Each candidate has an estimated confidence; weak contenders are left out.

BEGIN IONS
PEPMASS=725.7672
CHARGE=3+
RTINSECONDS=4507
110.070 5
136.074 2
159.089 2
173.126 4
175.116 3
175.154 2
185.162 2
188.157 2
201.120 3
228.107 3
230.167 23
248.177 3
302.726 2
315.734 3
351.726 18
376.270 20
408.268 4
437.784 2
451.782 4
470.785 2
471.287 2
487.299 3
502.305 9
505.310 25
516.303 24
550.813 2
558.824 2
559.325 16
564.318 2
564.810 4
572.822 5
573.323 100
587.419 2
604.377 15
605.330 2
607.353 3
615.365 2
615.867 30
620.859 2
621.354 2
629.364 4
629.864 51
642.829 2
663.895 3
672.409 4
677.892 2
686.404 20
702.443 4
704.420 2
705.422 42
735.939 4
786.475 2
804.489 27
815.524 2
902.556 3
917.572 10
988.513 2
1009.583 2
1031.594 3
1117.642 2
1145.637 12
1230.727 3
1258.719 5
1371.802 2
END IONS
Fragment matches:
376.270 y(1)
505.310 y(2)
604.377 y(3)
705.422 y(4)
804.489 y(5)
917.572 y(6)
587.419 b(1)
702.443 b(2)
351.726 b(2)^2
815.524 b(3)
408.268 b(3)^2
902.556 b(4)
451.782 b(4)^2
1031.594 b(5)
516.303 b(5)^2
1145.637 b(6)
573.323 b(6)^2
1258.719 b(7)
629.864 b(7)^2
1371.802 b(8)
686.404 b(8)^2
735.939 b(9)^2
487.299 y(2)-H2O
564.318 b(6)-H2O^2
564.810 b(6)-NH3^2
620.859 b(7)-H2O^2
621.354 b(7)-NH3^2
677.892 b(8)-NH3^2
1117.642 a(6)
1230.727 a(7)
173.126 LS-CO internal
201.120 LS internal
230.167 whole tag
Rank 1: [+229.1629]-K[+229.1629]DLSENLLVTVEK[+229.1629]
Posterior probability: 0.99
Could also be: none found
PTMs: a TMT 6/10/11-plex tag on the N-terminus, a TMT 6/10/11-plex tag on K1 and a TMT 6/10/11-plex tag on K13 | Chemical formula: C89[13C]12H174N19[15N]3O29 | Mass error: -15.3 ppm | Explained intensity: 78% | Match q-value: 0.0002 | Protein: Tetratricopeptide repeat protein 39B (Ttc39b, Q8BYY4) | Protein's organism: Mus musculus | Precursor neutral mass: 2174.280 Da | Order not fixed by the main ion series: none

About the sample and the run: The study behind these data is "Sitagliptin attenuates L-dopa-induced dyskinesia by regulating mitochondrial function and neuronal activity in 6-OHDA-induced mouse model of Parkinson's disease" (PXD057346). The sample originates from Mus musculus. Experimental condition: run type: fraction series; material: striatum; mixed conditions: vehicle + L-dopa and sitagliptin + L-dopa; fraction: fraction 09. Digestion protease: trypsin. Recorded with HCD fragmentation (instrument: Orbitrap Exploris 240).